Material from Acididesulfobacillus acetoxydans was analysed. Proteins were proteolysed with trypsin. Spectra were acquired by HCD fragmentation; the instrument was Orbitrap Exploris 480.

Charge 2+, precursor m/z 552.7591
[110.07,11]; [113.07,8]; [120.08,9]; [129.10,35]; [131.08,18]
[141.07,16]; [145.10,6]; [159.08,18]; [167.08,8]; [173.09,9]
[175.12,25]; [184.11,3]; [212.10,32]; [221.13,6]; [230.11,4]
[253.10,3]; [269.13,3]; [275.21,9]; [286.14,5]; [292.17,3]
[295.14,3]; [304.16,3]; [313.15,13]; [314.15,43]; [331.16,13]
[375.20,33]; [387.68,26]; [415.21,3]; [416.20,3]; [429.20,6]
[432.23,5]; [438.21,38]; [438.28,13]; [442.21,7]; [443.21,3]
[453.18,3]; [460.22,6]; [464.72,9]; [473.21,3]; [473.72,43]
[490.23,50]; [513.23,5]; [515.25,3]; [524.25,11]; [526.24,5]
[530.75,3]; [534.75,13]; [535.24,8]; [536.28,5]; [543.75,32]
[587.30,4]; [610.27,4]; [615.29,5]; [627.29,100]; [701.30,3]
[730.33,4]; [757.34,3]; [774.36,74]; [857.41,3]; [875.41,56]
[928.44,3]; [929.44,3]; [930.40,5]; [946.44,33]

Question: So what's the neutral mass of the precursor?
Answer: It is 1103.504 Da, since (m/z − 1.00728) × 2 gives that value.

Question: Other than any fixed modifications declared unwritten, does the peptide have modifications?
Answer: No, there is none to report.

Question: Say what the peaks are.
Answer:
175.12,y1
304.16,y2
375.20,y3
490.23,y4
627.29,y5
314.15,y5^2
774.36,y6
387.68,y6^2
875.41,y7
438.21,y7^2
946.44,y8
473.72,y8^2
524.25,y9^2
159.08,b2
230.11,b3
331.16,b4
615.29,b6
730.33,b7
930.40,b9
429.20,y7-18^2
928.44,y8-18
464.72,y8-18^2
141.07,b2-18
212.10,b3-18
313.15,b4-18
460.22,b5-18
131.08,a2
543.75,prec-18^2
145.10,int TA-28
173.09,int TA
253.10,int HD
110.07,Imm-H
120.08,Imm-F
929.44,y8-18 13C

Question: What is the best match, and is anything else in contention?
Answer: GTATFHDAER
Confidence: 0.99